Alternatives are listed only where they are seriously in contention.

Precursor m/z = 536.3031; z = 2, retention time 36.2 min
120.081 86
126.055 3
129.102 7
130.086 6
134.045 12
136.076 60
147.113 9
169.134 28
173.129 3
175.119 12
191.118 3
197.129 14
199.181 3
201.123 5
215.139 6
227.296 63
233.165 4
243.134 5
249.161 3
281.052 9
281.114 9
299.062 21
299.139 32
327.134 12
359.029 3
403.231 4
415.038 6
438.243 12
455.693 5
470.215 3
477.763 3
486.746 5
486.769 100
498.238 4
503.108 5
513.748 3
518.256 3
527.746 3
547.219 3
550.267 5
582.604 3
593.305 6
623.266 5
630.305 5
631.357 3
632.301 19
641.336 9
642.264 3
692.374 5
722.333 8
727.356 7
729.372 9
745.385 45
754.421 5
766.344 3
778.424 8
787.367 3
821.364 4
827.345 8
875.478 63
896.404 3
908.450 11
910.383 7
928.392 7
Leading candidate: VPPFTFHVK, confident
Modifications: none
Calculated mass: 1070.5913 Da
Intensity explained: 43%
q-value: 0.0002
Protein: Caveolae-associated protein 1 (CAVIN1, Q6NZI2)
Location: 318-326
Peaks accounted for: 120.081 is immonium F, 129.102 is y1-H2O, 130.086 is y1-NH3, 147.113 is y1, 169.134 is a2, 197.129 is b2, 438.243 is y7++, 477.763 is y8-H2O++, 486.769 is y8++, 630.305 is int(PFTFH), 631.357 is y5, 727.356 is int(PPFTFH), 729.372 is int(PFTFHV), 778.424 is y6, 875.478 is y7
Probable co-eluting peptide: YYLNDLDR, 2+, precursor 536.26. Ions: 175.119 is y1, 327.134 is b2, 403.231 is y3, 518.256 is y4, 632.301 is y5, 745.385 is y6, 908.450 is y7

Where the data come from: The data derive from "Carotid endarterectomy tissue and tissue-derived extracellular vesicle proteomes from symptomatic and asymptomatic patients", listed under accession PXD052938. The sample analysed here came from Homo sapiens. The peptides come from proteins digested with trypsin. Acquired on Orbitrap Exploris 480 with HCD.